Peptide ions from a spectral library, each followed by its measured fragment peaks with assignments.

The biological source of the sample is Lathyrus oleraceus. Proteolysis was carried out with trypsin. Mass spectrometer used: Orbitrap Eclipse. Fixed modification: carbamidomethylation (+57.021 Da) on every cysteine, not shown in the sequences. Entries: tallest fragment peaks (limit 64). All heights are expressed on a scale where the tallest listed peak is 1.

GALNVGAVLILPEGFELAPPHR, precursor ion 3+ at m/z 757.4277
120.0801/0.09 "imm(F)"
169.1329/0.07
175.1183/0.07 "y1"
183.1119/0.06
186.1231/0.05 "internal NV-CO"
197.1278/0.04
199.1797/0.05 "internal LI-CO"
214.1177/0.04 "internal NV"
227.1022/0.06 "internal PE"
227.1749/0.05 "internal LI"
228.1338/0.21 "internal LN"
242.1492/0.05 "b3"
254.1495/0.03
271.1390/0.04 "internal NVG"
284.1240/0.04 "internal PEG"
296.1961/0.04
311.1708/0.04
313.2238/0.04
325.1507/0.04
326.2428/0.04 "internal VLI"
341.2179/0.18 "internal GAVL"
342.1770/0.07 "internal NVGA"
355.2329/0.03
356.1923/0.08 "b4"
403.1984/0.03
409.2312/0.03 "y3"
410.2393/0.12
426.3073/0.05
427.2654/0.04 "a5"
438.2346/0.12 "b5-NH3"
454.3022/0.19
455.2615/0.09 "b5"
489.2568/0.03 "y4-NH3"
506.2838/0.55 "y4"
515.3295/0.06
539.3900/0.03
552.2703/0.06
553.3719/0.03
560.2358/0.05 "internal PEGFE"
566.2955/0.04 "b7-NH3"
567.3876/0.05
577.3208/0.17 "y5"
583.3199/0.03 "b7"
625.3217/0.23 "y11++"
665.3633/0.05 "b8-NH3"
673.3231/0.05 "internal PEGFEL"
681.8610/0.08 "y12++"
682.3696/0.10
690.4059/0.12 "y6"
744.3586/0.06
760.4284/0.03
778.4455/0.05 "b9-NH3"
795.4701/0.05 "b9"
817.4514/0.06
819.4475/0.10 "y7"
891.5322/0.04 "b10-NH3"
908.5510/0.04 "b10"
964.5201/0.03
966.5187/0.05 "y8"
1023.5374/0.17 "y9"
1152.5798/0.07 "y10"
1249.6339/1.00 "y11"
1362.7179/0.24 "y12"
1475.8030/0.08 "y13"
Match confidence: very high, 99%

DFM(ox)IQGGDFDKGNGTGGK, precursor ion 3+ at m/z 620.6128
120.0805/0.22 "imm(F)"
129.1017/0.21 "y1-H2O"
136.0753/0.06
147.1127/0.06 "y1"
169.1335/0.07
175.0864/0.07
204.1341/0.08 "y2"
214.0858/0.04
225.1235/0.04
230.0769/0.05 "internal GGD"
233.1320/0.24 "internal M(ox)I-CO"
235.1079/0.76 "a2"
242.1497/0.08 "internal IQ"
261.1263/0.05 "internal M(ox)I"
261.1562/0.15 "y3"
263.1027/0.13 "b2"
287.0989/0.04
295.1097/0.05 "internal FM(ox)"
323.1057/0.07
341.1104/0.04
346.1396/0.13 "b3-CH4SO"
358.2087/0.05
359.6972/0.06 "y8++"
389.1857/0.06 "internal M(ox)IQ"
392.1284/0.10 "b3-H2O"
410.1385/0.52 "b3"
419.2258/0.09 "y5"
435.2586/0.08
444.2206/0.06
470.7789/0.06
490.7446/0.22 "y10++"
511.9153/0.11
533.2588/0.08
548.2601/0.05 "y11++"
576.7698/0.13 "y12++"
587.2762/0.05
590.2902/0.38 "y7"
593.2778/0.08
596.2687/0.07 "y13-H2O++"
599.2809/0.28 "precursor-CH4SO+++"
605.2795/0.95 "y13++"
651.2985/0.07
651.7903/0.13
660.3037/0.51 "y14-H2O++"
660.7961/1.00 "y14-NH3++"
669.3088/0.64 "y14++"
674.3005/0.06
708.3320/0.13
718.3853/0.22 "y8"
725.8514/0.77 "y15++"
730.8423/0.08
758.8516/0.07
767.3704/0.23 "y16-CH4SO++"
790.3582/0.04 "y16-H2O++"
799.3694/0.40 "y16++"
816.3648/0.06
833.4124/0.18 "y9"
980.4801/0.16 "y10"
1095.5015/0.07 "y11"
1152.5278/0.08 "y12"
1191.5314/0.07 "y13-H2O"
1209.5485/0.38 "y13"
1320.5863/0.08 "y14-NH3"
1337.5992/0.06 "y14"
Match confidence: very high, 99%

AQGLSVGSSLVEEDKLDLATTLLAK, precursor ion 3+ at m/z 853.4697
120.0804/0.08
129.1015/0.10 "y1-H2O"
130.0856/0.05 "y1-NH3"
141.1019/0.05
147.1122/0.07 "y1"
166.0493/0.11
183.0759/0.23 "b2-NH3"
200.1024/0.30 "b2"
218.1498/0.09 "y2"
230.0763/0.06
240.0981/0.05 "b3-NH3"
245.0764/0.13 "internal ED"
257.1242/0.47 "b3"
283.1031/0.07
299.1719/0.05 "internal QGL"
305.1816/0.06
325.1867/0.09
331.2342/0.10 "y3"
340.1242/0.10
342.2129/0.15 "a4"
370.2076/0.06 "b4"
372.6979/0.20
420.2089/0.14
425.2143/0.06
440.2144/0.08 "b5-NH3"
462.2081/0.05
487.1945/0.05
488.1819/0.06
505.2051/0.08
561.2756/0.05
576.2977/0.13
646.4141/0.07 "y6"
647.3359/0.10
717.4432/0.07 "y7"
727.3836/0.06
744.3876/1.00
780.4230/0.05 "y14++"
823.3820/0.05
824.1255/0.07
830.5204/0.07
842.1196/0.07
857.4645/0.08
930.0225/0.07 "y17++"
930.5201/0.12 "y17++ M+1"
945.5577/0.12 "y9"
973.5347/0.13 "y18++"
987.5177/0.05
993.0409/0.05 "y19-H2O++"
1002.0487/0.61 "y19++"
1051.5812/0.24 "y20++"
1052.0818/0.35 "y20++ M+1"
1058.6382/0.10 "y10"
1067.4465/0.07
1086.5939/0.08 "y21-NH3++"
1095.0981/0.54 "y21++"
1152.1395/0.10
1171.1398/0.06 "b23++"
1180.1500/0.36 "y23++"
1180.6509/0.64 "y23++ M+1"
1186.7367/0.09 "y11"
1301.7599/0.07 "y12"
1430.8192/0.07 "y13"
1559.8451/0.16 "y14"
1658.9283/0.06 "y15"
Match confidence: very high, 99%